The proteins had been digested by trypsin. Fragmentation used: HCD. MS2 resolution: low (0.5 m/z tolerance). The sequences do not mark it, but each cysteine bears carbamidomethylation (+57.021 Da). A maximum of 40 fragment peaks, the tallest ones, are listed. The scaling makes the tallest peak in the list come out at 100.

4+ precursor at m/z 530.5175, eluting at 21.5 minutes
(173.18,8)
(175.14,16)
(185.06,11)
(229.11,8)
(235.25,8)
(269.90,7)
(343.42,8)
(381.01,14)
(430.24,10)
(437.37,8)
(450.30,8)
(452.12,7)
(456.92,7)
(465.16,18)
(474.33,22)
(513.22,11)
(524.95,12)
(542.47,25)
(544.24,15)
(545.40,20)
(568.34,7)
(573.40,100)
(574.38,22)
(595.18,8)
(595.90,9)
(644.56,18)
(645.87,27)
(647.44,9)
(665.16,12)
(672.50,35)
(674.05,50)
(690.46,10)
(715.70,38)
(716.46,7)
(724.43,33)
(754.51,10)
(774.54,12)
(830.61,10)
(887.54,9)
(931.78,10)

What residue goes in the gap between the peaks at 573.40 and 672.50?
Peak-to-peak difference 99.10; matches valine (V), residue mass 99.07.

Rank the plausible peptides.
RDTTVVTGTTTTNNDPNRR
Conf.: 0.99

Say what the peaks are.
[(175.14, "y1"), (474.33, "b4"), (542.47, "y4"), (544.24, "y9 2+"), (545.40, "a5"), (573.40, "b5"), (574.38, "b5 isotope"), (595.18, "y10 2+"), (672.50, "b6"), (674.05, "y12 2+"), (715.70, "y13-H2O 2+"), (724.43, "y13 2+"), (754.51, "y6-NH3"), (830.61, "b8")]

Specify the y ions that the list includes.
y1, y4, y9, y10, y12 and y13.

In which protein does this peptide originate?
Uncharacterized protein (DR_2344, Q9RRY8), residues 159 to 177.